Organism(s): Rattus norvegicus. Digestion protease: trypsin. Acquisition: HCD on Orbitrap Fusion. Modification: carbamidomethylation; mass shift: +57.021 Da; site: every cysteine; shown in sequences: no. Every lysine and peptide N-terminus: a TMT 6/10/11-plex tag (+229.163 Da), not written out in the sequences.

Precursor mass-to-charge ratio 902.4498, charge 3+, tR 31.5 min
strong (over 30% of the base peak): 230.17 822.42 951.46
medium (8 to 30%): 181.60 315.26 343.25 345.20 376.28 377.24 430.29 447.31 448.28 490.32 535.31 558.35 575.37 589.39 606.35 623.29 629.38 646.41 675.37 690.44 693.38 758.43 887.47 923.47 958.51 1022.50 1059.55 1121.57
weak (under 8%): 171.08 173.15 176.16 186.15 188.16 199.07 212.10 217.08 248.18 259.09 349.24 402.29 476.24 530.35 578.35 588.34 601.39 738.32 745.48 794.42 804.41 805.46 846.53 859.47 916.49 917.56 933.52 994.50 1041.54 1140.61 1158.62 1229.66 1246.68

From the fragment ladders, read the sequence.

For precursor m/z 902.4498 and charge 3+: neutral mass 2704.328 Da.

The y-ion series, read from the C-terminus, with a start of 19.018 (water plus a proton):
y1 376.28: +357.26 = K(+229.16)
y2 490.32: +114.04 = N
y3 589.39: +99.07 = V
y4 690.44: +101.05 = T
y5 805.46: +115.02 = D
y6 933.52: +128.06 = Q
Whole peptide (MH+) minus the last y ion: 1771.81 = an unread stretch

b ladder as read from the N-terminus, with a proton (1.007) as the base:
b1 377.24: +376.23 = F with the terminal +229.16
b2 448.28: +71.04 = A
b3 535.31: +87.03 = S
b4 606.35: +71.04 = A
b5 693.38: +87.03 = S
b6 822.42: +129.04 = E
b7 951.46: +129.04 = E
b8 1022.50: +71.04 = A
b9 1121.57: +99.07 = V

b 1121.57 plus y 933.52 differs from the neutral mass plus two protons by 651.25 = an unread stretch

That gives FASASEEAV{651.25}QDTVNK; these steps do not settle the rest.

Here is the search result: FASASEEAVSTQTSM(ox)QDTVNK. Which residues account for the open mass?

651.25 = STQTSM(ox) (calculated 651.253)
Peptide mass: 2704.327 Da (calculated).

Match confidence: 99%
Assignments:
230.17	intact tag
349.24	a1
376.28	y1
377.24	b1
448.28	b2
490.32	y2
535.31	b3
578.35	a4
588.34	b4-H2O
589.39	y3
606.35	b4
675.37	b5-H2O
690.44	y4
693.38	b5
794.42	a6
804.41	b6-H2O
805.46	y5
822.42	b6
916.49	y6-NH3
923.47	a7
933.52	y6
951.46	b7
994.50	a8
1022.50	b8
1121.57	b9
Another precursor seems to contribute: LSQAEEATVAQAK/2 at m/z 902.51, with b2 430.29, y2 447.31, b3 558.35, y3 575.37, b4 629.38, y4 646.41, y5 745.48, b5 758.43, y6 846.53, b6 887.47, y7 917.56, b7 958.51, b8 1059.55, b9 1158.62, b10 1229.66, y10 1246.68